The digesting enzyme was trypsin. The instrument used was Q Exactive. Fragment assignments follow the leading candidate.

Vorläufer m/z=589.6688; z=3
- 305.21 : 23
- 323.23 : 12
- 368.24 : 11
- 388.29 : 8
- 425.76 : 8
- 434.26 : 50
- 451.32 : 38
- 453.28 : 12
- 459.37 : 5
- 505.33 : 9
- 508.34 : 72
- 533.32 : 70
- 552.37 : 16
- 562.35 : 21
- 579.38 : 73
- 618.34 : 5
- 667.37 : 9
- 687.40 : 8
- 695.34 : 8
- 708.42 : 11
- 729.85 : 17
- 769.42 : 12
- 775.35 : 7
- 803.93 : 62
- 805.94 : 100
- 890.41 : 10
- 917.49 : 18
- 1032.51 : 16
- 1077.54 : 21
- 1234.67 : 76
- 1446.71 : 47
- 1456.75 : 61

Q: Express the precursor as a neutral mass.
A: First m/z − 1.00728, then × 3: 1765.985 Da.

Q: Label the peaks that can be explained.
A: 305.21 cleaved tag; 368.24 y4^2; 425.76 y5^2; 434.26 b1; 451.32 y1; 505.33 a2; 508.34 y2; 533.32 b2; 562.35 y3-NH3; 579.38 y3; 667.37 y10^2; 687.40 b4; 917.49 b6; 1032.51 b7; 1234.67 y9

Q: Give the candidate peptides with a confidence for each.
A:
#1 (+304.21)-EVPGTEDRAGK(+304.21) - high

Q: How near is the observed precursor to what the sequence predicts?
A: Since the calculated m/z is 589.6679, the error works out to +1.5 ppm.